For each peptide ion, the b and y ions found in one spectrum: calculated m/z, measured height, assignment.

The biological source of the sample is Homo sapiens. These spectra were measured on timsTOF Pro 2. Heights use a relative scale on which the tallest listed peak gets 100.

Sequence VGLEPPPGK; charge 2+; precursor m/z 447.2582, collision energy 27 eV
270.181 8 b3
301.187 28 y3
398.240 80 y4
399.224 11 b4
495.293 100 y5
496.277 2 b5
593.329 3 b6
624.335 10 y6
690.382 7 b7
737.419 10 y7
747.404 6 b8
794.441 22 y8

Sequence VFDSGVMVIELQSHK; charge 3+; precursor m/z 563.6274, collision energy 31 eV
247.144 65 b2
284.172 60 y2
306.677 82 y5^2
371.198 80 y6^2
371.204 40 y3
427.740 33 y7^2
477.274 53 y8^2
499.262 100 y4
506.225 22 b5
542.795 70 y9^2
605.293 75 b6
612.346 65 y5
664.356 62 y12^2
741.389 42 y6
795.403 72 y14^2
835.402 38 b8
854.473 78 y7
953.541 52 y8
1084.582 52 y9

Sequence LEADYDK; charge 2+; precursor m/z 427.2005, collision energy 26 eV
243.134 31 b2
262.140 46 y2
314.171 16 b3
425.203 37 y3
540.230 55 y4
592.261 28 b5
611.267 100 y5
740.310 79 y6

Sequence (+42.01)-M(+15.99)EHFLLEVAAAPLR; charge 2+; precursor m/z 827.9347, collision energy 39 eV
385.256 89 y3
456.155 46 b3
456.293 68 y4
527.330 100 y5
598.367 75 y6
603.223 96 b4
697.436 58 y7
716.307 39 b5
826.478 88 y8
829.391 89 b6
1128.539 19 b9

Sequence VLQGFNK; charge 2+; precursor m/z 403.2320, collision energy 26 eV
261.156 44 y2
341.218 18 b3
408.224 21 y3
465.246 100 y4
593.304 28 y5
659.351 6 b6
706.388 39 y6

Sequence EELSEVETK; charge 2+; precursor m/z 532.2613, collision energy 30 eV
248.160 29 y2
259.092 27 b2
377.203 19 y3
459.209 9 b4
476.271 24 y4
605.314 15 y5
692.346 100 y6
805.430 32 y7
934.473 8 y8

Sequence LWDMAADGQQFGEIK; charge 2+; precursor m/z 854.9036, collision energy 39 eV
260.197 48 y2
300.171 22 b2
389.239 19 y3
415.198 100 b3
446.261 38 y4
546.238 16 b4
593.329 20 y5
617.275 23 b5
688.312 9 b6
721.388 18 y6
803.339 19 b7
849.446 18 y7
906.468 27 y8
1021.495 25 y9
1092.532 13 y10
1163.569 4 y11
1294.610 19 y12
1409.637 4 y13

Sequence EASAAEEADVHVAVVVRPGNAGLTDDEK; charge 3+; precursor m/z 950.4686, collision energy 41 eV
288.119 57 b3
391.182 51 y3
559.236 54 b6
607.257 100 y5
688.278 78 b7
735.881 68 y14^2
820.934 68 y16^2
874.342 58 b9
938.997 91 y18^2
944.482 86 b19^2
988.532 66 y19^2
1046.045 71 y20^2
1081.564 88 y21^2
1116.517 37 y11
1146.085 57 y22^2
1210.606 15 y23^2
1246.125 45 y24^2

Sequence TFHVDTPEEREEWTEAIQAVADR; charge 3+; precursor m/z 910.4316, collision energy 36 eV
386.182 71 b3
460.251 40 y4
485.251 52 b4
531.289 16 y5
600.278 97 b5
659.347 83 y6
701.325 70 b6
772.431 33 y7
828.868 43 b13^2
843.468 60 y8
943.913 63 b15^2
979.432 21 b16^2
1014.985 76 y17^2
1056.463 75 b9
1065.509 68 y18^2
1123.022 100 y19^2

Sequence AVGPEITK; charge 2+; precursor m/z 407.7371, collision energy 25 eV
248.160 11 y2
361.245 15 y3
490.287 8 y4
587.340 33 y5
644.361 100 y6
743.430 13 y7

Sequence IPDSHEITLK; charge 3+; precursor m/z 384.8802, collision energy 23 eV
361.245 78 y3
370.719 32 y6^2
414.235 100 y7^2
474.329 43 y4
520.275 36 y9^2
550.262 64 b5
603.371 35 y5
679.305 28 b6
827.462 29 y7

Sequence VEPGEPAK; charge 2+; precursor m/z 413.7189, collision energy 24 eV
229.118 3 b2
315.203 27 y3
444.245 16 y4
501.267 12 y5
598.320 100 y6
727.362 11 y7

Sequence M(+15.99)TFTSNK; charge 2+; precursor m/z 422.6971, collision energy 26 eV
249.090 26 b2
261.156 67 y2
348.188 95 y3
396.159 37 b3
449.235 100 y4
497.206 43 b4
584.238 23 b5
596.304 94 y5
697.352 39 y6

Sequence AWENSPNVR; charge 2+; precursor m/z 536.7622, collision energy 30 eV
258.124 51 b2
388.230 21 y3
485.283 35 y4
501.209 11 b4
572.315 45 y5
588.241 17 b5
686.358 100 y6
815.401 100 y7